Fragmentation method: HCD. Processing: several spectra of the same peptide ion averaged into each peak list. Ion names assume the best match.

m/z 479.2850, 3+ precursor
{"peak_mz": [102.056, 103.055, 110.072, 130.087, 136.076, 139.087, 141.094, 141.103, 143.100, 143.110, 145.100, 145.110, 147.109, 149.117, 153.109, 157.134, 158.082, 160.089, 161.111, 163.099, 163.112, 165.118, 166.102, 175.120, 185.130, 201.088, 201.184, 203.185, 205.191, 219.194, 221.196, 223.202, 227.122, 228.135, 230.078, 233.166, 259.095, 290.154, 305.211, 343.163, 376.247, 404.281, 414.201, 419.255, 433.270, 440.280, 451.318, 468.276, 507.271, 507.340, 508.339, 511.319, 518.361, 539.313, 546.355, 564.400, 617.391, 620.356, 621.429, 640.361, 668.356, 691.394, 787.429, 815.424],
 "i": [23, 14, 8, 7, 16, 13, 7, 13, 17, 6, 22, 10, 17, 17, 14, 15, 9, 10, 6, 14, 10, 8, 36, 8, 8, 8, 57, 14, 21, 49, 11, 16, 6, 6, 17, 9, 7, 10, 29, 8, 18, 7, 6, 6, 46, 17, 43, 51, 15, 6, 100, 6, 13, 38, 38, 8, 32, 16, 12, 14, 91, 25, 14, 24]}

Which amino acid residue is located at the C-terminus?
It is lysine (K).

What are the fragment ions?
102.056  immonium E
136.076  immonium Y
305.211  cleaved tag
440.280  a1
451.318  y1
468.276  b1
508.339  y2
511.319  a2
539.313  b2
621.429  y3
640.361  a3
668.356  b3
787.429  a4
815.424  b4

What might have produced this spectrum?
{"(itraq8)-YAEFIGK(itraq8)": "99%"}